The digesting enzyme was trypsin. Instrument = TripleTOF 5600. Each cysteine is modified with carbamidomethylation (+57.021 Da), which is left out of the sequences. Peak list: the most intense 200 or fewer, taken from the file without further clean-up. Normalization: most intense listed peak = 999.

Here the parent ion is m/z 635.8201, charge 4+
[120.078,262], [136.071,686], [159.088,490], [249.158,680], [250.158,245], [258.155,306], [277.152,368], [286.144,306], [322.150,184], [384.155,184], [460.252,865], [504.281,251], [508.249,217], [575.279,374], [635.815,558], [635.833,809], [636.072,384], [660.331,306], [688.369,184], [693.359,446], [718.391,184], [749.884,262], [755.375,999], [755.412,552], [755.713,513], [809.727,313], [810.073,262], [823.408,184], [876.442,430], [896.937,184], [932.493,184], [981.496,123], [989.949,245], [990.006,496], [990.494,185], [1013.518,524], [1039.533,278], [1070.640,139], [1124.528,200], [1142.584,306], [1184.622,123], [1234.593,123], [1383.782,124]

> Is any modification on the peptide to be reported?
None.

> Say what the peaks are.
460.25  y4+
575.28  y5+ +D
688.37  y6+ +L
876.44  y8+ +ST
1013.52  y9+ +H
749.88  y13++
823.41  y14++ +F
896.94  y15++ +F
660.33  y17+++ +DA
1039.53  y18++ +V
693.36  y18+++
755.38  y19+++ +W
809.73  y20+++ +Y
277.15  b2+ +LY
1124.53  y10-H2O+
249.16  a2+
635.82  p++++
504.28  int FDKI
755.71  y19+++ M+1

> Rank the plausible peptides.
1) LYWVDAFFDKIEHSTLDGLDR, confident, 99%

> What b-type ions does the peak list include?
b2.

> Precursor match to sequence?
The calculated m/z equals 635.8169; accordingly, the error equals +5.1 ppm.